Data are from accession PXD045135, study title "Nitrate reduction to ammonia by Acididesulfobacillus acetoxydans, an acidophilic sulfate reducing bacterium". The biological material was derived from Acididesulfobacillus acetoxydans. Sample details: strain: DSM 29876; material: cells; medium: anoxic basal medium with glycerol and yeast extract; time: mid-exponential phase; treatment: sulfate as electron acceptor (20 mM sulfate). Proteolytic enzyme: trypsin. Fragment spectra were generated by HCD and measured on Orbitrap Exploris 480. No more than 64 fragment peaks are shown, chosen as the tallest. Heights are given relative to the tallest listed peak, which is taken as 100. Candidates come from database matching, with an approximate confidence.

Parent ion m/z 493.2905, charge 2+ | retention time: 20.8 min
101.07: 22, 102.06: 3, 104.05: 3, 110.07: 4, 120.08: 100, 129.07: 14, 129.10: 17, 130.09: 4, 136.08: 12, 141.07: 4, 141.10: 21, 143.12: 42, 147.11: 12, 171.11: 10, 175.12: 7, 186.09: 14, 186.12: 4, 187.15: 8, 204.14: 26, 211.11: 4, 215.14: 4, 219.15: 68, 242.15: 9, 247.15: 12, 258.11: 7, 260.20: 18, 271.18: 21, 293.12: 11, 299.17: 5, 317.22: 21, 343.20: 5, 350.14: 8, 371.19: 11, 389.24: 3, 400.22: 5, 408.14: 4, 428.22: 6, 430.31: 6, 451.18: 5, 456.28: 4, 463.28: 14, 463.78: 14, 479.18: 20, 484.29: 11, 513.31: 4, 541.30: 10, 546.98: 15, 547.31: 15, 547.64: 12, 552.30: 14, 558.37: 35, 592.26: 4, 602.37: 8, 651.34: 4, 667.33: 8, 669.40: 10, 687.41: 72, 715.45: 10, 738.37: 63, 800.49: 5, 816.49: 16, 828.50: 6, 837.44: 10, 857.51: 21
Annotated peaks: y(1) (147.11); y(2) (204.14); y(3) (317.22); y(4) (430.31); y(6) (558.37); y(7) (687.41); y(8) (800.49); y(9) (857.51); b(2) (129.07); b(3) (186.09); b(4) (299.17); b(5) (428.22); y(1)-H2O (129.10); y(1)-NH3 (130.09); y(2)-H2O (186.12); y(7)-H2O (669.40); b(8)-H2O (651.34); a(2) (101.07); a(4) (271.18); a(5) (400.22); parent-H2O++ (484.29); AGI internal (242.15); EGA internal (258.11); AGIE internal (371.19); imm(E) (102.06)
Ranking:
  GAGIEGAIIGK (prob. 99%)
Chemical formula: C43H76N12O14 | Error: +6.1 ppm | Matched intensity: 38% | Bond coverage: 8 of 10 | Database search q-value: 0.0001 | Protein match: 1-(5-phosphoribosyl)-5-[(5-phosphoribosylamino)methylideneamino] imidazole-4-carboxamide isomerase (hisA, A0A8S0XCF9) | Species: Acididesulfobacillus acetoxydans | Precursor neutral mass: 984.566 Da | Residues the ladder does not order: G1-A2, G6-A7
Probable co-eluting peptide: FVADYEIK/2 at m/z 492.76, with b(2) (247.15); y(2) (260.20); y(3) (389.24); y(4) (552.30); y(5) (667.33); y(6) (738.37); y(7) (837.44)